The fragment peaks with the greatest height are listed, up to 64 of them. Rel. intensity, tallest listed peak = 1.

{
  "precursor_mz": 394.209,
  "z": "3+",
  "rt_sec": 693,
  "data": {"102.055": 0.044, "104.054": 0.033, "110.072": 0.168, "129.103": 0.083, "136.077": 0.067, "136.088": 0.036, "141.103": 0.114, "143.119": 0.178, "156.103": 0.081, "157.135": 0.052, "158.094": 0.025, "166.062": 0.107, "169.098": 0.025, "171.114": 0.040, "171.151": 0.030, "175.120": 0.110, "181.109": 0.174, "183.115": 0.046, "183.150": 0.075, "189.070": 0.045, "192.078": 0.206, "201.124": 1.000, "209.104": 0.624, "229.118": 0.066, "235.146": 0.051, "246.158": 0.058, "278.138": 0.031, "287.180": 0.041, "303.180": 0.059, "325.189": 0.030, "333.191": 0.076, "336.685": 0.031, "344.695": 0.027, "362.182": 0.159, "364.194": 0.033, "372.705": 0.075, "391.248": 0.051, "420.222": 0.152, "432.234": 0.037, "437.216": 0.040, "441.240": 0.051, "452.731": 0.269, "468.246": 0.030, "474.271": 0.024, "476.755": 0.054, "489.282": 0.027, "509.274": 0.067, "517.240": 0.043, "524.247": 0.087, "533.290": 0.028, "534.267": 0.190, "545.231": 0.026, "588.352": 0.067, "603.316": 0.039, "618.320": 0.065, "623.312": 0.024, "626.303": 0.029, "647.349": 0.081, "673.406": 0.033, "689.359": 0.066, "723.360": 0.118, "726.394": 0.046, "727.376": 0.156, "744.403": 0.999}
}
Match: DIAHPINSSAR (confidence 99%)
PTMs: none
Matched intensity: 62%
Cleavages seen: 10 of 10
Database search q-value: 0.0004
Source protein: Putative septation protein SpoVG (spoVG, A0A1M6CUM7)
Precursor neutral mass: 1179.605 Da
Order not shown by the fragments: none
Assignments:
y1 175.120
y2 246.158
y3 333.191
y4 420.222
y7 744.403
y7^2+ 372.705
y8^2+ 441.240
y9^2+ 476.755
y10^2+ 533.290
b2 229.118
b4 437.216
b5 534.267
b6 647.349
y1-NH3 158.094
y5-NH3 517.240
y7-H2O 726.394
y7-NH3 727.376
y7-NH3^2+ 364.194
y8-H2O^2+ 432.234
y9-NH3^2+ 468.246
a2 201.124
int(AH-CO) 181.109
int(AH) 209.104
int(PIN) 325.189
H immonium 110.072

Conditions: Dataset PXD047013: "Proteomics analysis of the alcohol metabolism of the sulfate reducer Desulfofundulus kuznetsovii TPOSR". The origin of the sample is Desulfofundulus sp. TPOSR. The digestion used trypsin. The instrument in this experiment was Orbitrap Exploris 480; ions were fragmented by HCD.